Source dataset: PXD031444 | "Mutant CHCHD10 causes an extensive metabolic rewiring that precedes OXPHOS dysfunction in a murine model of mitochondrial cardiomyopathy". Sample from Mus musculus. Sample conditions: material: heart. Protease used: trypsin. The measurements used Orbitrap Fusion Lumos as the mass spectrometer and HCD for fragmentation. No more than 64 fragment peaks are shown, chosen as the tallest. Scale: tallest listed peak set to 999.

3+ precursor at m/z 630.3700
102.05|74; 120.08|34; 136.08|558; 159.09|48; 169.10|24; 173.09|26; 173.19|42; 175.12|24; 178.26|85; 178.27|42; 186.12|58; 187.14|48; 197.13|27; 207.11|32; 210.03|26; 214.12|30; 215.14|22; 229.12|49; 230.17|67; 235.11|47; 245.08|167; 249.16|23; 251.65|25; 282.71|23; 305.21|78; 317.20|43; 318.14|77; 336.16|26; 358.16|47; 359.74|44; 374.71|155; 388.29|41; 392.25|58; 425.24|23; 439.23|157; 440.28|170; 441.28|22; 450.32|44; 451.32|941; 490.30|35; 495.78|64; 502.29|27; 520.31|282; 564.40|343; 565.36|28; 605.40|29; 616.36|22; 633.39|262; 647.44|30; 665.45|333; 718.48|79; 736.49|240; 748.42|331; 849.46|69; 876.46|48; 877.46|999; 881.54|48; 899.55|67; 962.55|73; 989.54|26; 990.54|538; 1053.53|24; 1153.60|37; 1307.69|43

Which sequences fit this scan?
(+304.21)-SQIDELYATIK(+304.21) [high]

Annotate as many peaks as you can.
| m/z | ion |
|---|---|
| 877.46 | b5+ |
| 451.32 | y1+ |
| 136.08 | Imm-Y |
| 990.54 | b6+ |
| 564.40 | y2+ |
| 665.45 | y3+ |
| 748.42 | b4+ |
| 520.31 | b2+ |
| 633.39 | b3+ |
| 736.49 | y4+ |
| 245.08 | int(DE) |
| 718.48 | y4-H2O+ |
| 305.21 | whole tag |
| 318.14 | int(YAT-H2O) |
| 102.05 | Imm-E |
| 962.55 | a6+ |
| 849.46 | a5+ |
| 899.55 | y5+ |
| 392.25 | b1+ |
| 229.12 | int(ID) |
| 881.54 | y5-H2O+ |
| 187.14 | int(TI-CO) |
| 235.11 | int(YA) |
| 358.16 | int(IDE) |
| 359.74 | y4-H2O++ |
| 1307.69 | b9-H2O+ |
| 1153.60 | b7+ |
| 207.11 | int(YA-CO) |
| 647.44 | y3-H2O+ |
| 605.40 | a3+ |
| 197.13 | int(TI-H2O) |
| 502.29 | b2-H2O+ |
| 173.09 | int(AT) |
| 336.16 | int(YAT) |
| 282.71 | y2++ |
| 215.14 | int(TI) |
| 441.28 | y5-H2O++ |
| 616.36 | b3-NH3+ |

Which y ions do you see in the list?
y1, y2, y3, y4 and y5.

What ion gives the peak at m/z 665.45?
mz=665.45; ion=y3+; description=the last 3 residues (TIK), charge 1+

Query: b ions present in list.
b1, b2, b3, b4, b5, b6 and b7.